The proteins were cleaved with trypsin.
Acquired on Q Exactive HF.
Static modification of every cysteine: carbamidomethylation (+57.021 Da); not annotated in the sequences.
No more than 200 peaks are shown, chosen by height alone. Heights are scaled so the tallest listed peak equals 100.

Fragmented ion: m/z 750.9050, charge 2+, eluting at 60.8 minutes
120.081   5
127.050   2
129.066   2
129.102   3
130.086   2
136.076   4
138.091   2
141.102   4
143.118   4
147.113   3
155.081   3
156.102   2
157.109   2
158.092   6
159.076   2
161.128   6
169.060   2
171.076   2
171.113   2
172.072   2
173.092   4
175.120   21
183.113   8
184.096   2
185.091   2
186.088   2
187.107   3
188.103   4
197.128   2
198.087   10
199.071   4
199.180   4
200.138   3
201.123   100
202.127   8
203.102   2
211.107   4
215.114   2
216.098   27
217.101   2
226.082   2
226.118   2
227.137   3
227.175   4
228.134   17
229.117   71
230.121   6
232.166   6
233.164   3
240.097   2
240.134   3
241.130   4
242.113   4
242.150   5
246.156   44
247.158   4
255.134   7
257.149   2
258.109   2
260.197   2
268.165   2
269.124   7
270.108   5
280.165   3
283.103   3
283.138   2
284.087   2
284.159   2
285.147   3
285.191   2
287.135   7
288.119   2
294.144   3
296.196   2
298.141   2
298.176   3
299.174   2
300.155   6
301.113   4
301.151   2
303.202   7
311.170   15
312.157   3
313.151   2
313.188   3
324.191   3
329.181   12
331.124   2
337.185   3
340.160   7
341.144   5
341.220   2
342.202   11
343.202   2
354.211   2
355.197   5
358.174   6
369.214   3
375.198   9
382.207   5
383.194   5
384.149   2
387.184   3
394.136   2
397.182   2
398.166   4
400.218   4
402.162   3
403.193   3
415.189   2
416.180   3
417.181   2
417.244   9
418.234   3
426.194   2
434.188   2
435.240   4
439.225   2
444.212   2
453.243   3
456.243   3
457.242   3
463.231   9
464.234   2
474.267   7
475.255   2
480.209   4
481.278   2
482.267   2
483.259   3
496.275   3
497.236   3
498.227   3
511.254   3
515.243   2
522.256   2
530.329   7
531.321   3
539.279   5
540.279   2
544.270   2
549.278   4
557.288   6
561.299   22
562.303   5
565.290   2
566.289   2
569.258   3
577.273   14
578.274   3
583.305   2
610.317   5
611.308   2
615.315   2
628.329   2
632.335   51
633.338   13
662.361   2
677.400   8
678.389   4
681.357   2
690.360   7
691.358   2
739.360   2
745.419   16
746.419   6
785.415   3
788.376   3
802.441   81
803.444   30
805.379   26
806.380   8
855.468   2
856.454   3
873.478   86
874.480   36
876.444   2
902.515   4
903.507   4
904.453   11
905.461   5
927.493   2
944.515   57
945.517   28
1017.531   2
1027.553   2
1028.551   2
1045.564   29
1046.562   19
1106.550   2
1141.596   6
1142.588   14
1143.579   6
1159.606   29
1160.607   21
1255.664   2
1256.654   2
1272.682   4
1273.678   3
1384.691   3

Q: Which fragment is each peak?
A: int. AG at 129.066; int. GI-CO at 143.118; int. TA-H2O at 155.081; y1-H2O at 157.109; y1-NH3 at 158.092; int. AS at 159.076; int. GI at 171.113; int. TA at 173.092; y1 at 175.120; int. SV at 187.107; int. NT-CO at 188.103; int. NT-H2O at 198.087; int. LL-CO at 199.180; int. LN-CO at 200.138; a2 at 201.123; a2 13C at 202.127; b2-H2O at 211.107; int. NT at 216.098; int. NT 13C at 217.101; int. LL at 227.175; int. LN at 228.134; b2 at 229.117; b2 13C at 230.121; int. AGI at 242.150; y2 at 246.156; y2 13C at 247.158; int. NTA-H2O at 269.124; int. NTA at 287.135; int. VEA at 300.155; int. TAAG at 301.151; int. LNT-H2O at 311.170; int. AAGI at 313.188; b3-H2O at 324.191; int. LNT at 329.181; int. LLN at 341.220; b3 at 342.202; b3 13C at 343.202; y3-NH3 at 358.174; y3 at 375.198; int. ASVE at 387.184; int. LNTA at 400.218; b4 at 456.243; y4-NH3 at 457.242; y4 at 474.267; b5-H2O at 539.279; b5-H2O 13C at 540.279; y5-NH3 at 544.270; b5 at 557.288; y5 at 561.299; y5 13C at 562.303; b6-H2O at 610.317; b6-NH3 at 611.308; y6-NH3 at 615.315; b6 at 628.329; y6 at 632.335; y6 13C at 633.338; b7-H2O at 681.357; b8-NH3 at 739.360; y7 at 745.419; y7 13C at 746.419; y8-NH3 at 785.415; y8 at 802.441; y8 13C at 803.444; y9-H2O at 855.468; y9-NH3 at 856.454; y9 at 873.478; y9 13C at 874.480; y10-NH3 at 927.493; y10 at 944.515; y10 13C at 945.517; y11 at 1045.564; y11 13C at 1046.562; y12-H2O at 1141.596; y12-NH3 at 1142.588; y12 at 1159.606; y12 13C at 1160.607; y13 at 1272.682; y13 13C at 1273.678

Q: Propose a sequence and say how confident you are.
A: DLLNTAAGIASVEAR
Certainty: 0.99
Alternatives: none in contention

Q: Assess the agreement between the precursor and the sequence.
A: Theoretical m/z = 750.9045, thus error = +0.7 ppm.

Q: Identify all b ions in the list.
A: b2, b3, b4, b5 and b6.